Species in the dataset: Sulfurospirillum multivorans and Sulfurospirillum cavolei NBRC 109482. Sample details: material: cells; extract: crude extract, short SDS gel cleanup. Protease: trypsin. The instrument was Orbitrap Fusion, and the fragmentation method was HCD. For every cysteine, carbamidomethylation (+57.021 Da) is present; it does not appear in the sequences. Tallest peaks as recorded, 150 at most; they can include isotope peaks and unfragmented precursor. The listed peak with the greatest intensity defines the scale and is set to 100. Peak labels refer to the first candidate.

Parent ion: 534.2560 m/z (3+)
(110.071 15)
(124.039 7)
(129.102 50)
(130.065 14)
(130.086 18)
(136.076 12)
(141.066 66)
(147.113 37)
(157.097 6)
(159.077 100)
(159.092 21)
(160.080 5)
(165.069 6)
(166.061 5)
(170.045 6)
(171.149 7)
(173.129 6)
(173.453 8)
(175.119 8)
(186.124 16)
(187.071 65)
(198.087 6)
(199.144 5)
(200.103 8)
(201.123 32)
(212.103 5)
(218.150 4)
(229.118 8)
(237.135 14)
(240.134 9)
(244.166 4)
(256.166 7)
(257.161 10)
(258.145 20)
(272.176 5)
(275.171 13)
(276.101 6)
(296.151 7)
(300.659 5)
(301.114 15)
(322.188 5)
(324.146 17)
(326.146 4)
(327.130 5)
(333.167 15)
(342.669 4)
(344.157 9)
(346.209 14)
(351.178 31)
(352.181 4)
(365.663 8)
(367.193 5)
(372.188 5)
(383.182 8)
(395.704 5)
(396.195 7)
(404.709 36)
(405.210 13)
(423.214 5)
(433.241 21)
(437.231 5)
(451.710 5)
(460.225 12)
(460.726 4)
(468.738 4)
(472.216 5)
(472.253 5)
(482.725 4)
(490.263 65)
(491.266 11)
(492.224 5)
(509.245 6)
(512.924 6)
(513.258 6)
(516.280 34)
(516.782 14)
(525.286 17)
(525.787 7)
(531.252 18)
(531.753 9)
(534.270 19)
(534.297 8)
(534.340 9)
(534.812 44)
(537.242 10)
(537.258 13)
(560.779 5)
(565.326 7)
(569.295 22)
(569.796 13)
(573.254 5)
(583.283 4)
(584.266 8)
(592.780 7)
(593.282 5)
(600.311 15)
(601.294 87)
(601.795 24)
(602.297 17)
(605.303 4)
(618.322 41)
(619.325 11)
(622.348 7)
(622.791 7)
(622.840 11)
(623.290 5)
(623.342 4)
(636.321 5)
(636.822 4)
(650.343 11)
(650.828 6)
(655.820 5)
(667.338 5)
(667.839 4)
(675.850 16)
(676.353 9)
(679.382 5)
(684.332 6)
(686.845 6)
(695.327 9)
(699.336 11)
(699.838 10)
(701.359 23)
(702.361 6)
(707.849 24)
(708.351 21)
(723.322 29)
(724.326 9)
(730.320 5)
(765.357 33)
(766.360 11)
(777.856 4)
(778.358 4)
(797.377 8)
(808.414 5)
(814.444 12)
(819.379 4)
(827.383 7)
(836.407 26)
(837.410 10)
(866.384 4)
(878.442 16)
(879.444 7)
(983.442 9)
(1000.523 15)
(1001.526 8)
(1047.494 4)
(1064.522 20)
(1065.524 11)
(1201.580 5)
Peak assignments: 110.071 [immonium H] | 129.102 [y1-H2O+] | 130.086 [y1-NH3+] | 147.113 [y1+] | 159.077 [a2+] | 159.092 [immonium W] | 160.080 [a2+ M+1] | 187.071 [b2+] | 200.103 [AQ internal] | 237.135 [VH internal] | 257.161 [y2-H2O+] | 258.145 [y2-NH3+] | 275.171 [y2+] | 276.101 [M[Oxidation]Q internal] | 296.151 [HW-CO internal] | 300.659 [y6-H2O++] | 301.114 [b3+] | 324.146 [HW internal] | 344.157 [QGSA internal] | 346.209 [y3+] | 351.178 [NVH internal] | 352.181 [NVH internal M+1] | 383.182 [y7++] | 423.214 [VHW internal] | 433.241 [y4+] | 437.231 [HWI internal] | 472.253 [y5-H2O+] | 490.263 [y5+] | 491.266 [y5+ M+1] | 492.224 [b8++] | 509.245 [a5+] | 512.924 [p-CH4SO+++] | 513.258 [p-CH4SO+++ M+1] | 537.242 [b5+] | 537.258 [NVHW internal] | 569.295 [y10-CH4SO++] | 569.796 [y10-CH4SO++ M+1] | 584.266 [HWIM[Oxidation] internal] | 592.780 [y10-NH3++] | 593.282 [y10-NH3++ M+1] | 600.311 [y6-H2O+] | 601.294 [y10++] | 601.795 [y10++ M+1] | 602.297 [y10++ M+2] | 618.322 [y6+] | 619.325 [y6+ M+1] | 650.828 [y11++] | 675.850 [y12-CH4SO++] | 676.353 [y12-CH4SO++ M+1] | 695.327 [a6+] | 699.336 [y12-NH3++] | 699.838 [y12-NH3++ M+1] | 701.359 [y7-CH4SO+] | 702.361 [y7-CH4SO+ M+1] | 707.849 [y12++] | 708.351 [y12++ M+1] | 723.322 [b6+] | 724.326 [b6+ M+1] | 765.357 [y7+] | 766.360 [y7+ M+1] | 808.414 [a7+] | 814.444 [y8-CH4SO+] | 819.379 [b7-NH3+] | 836.407 [b7+] | 837.410 [b7+ M+1] | 878.442 [y8+] | 879.444 [y8+ M+1] | 983.442 [b8+] | 1000.523 [y9-CH4SO+] | 1001.526 [y9-CH4SO+ M+1] | 1047.494 [y9-NH3+] | 1064.522 [y9+] | 1065.524 [y9+ M+1] | 1201.580 [y10+]
Match: GENVHWIM[Oxidation]QGSAQK
Probability correct: 99%
Mods: oxidation on M8 | Molecular formula: C68H105N21O22S | Precursor mass error: -0.1 ppm | Explained intensity: 64% | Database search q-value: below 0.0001 | Residues the ladder does not order: G1-E2